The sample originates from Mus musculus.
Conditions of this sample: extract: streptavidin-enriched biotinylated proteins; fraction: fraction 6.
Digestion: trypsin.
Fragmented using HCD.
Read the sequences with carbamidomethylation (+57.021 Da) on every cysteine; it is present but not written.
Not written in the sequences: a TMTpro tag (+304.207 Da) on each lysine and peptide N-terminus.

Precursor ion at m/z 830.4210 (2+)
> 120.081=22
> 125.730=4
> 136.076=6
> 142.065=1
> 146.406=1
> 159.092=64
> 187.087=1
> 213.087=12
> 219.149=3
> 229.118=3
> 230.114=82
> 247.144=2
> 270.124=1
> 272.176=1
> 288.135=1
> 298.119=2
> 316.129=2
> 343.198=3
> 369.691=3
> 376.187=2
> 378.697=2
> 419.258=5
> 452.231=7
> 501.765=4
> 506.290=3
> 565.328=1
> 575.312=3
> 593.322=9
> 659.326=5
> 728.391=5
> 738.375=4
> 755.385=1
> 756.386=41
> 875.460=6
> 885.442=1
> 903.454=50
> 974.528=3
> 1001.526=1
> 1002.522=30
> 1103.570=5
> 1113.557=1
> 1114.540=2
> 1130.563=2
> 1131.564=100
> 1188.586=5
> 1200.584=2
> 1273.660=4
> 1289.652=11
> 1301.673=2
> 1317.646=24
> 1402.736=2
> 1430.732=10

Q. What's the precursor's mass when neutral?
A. 1658.827 Da [(m/z − 1.00728) × 2].

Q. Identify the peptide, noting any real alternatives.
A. NSSYFVEWIPN, probability 99%

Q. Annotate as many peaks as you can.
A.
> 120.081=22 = imm. F
> 125.730=4 = ?
> 136.076=6 = imm. Y
> 142.065=1 = ?
> 146.406=1 = ?
> 159.092=64 = imm. W
> 187.087=1 = ?
> 213.087=12 = y2-NH3
> 219.149=3 = int(FV-CO)
> 229.118=3 = int(VE)
> 230.114=82 = y2
> 247.144=2 = int(FV)
> 270.124=1 = ?
> 272.176=1 = ?
> 288.135=1 = int(EW-CO)
> 298.119=2 = int(EW-H2O)
> 316.129=2 = int(EW)
> 343.198=3 = y3
> 369.691=3 = ?
> 376.187=2 = int(FVE)
> 378.697=2 = ?
> 419.258=5 = b1
> 452.231=7 = ?
> 501.765=4 = ?
> 506.290=3 = b2
> 565.328=1 = a3
> 575.312=3 = b3-H2O
> 593.322=9 = b3
> 659.326=5 = ?
> 728.391=5 = a4
> 738.375=4 = b4-H2O
> 755.385=1 = ?
> 756.386=41 = b4
> 875.460=6 = a5
> 885.442=1 = b5-H2O
> 903.454=50 = b5
> 974.528=3 = a6
> 1001.526=1 = ?
> 1002.522=30 = b6
> 1103.570=5 = a7
> 1113.557=1 = b7-H2O
> 1114.540=2 = b7-NH3
> 1130.563=2 = ?
> 1131.564=100 = b7
> 1188.586=5 = ?
> 1200.584=2 = ?
> 1273.660=4 = ?
> 1289.652=11 = a8
> 1301.673=2 = ?
> 1317.646=24 = b8
> 1402.736=2 = a9
> 1430.732=10 = b9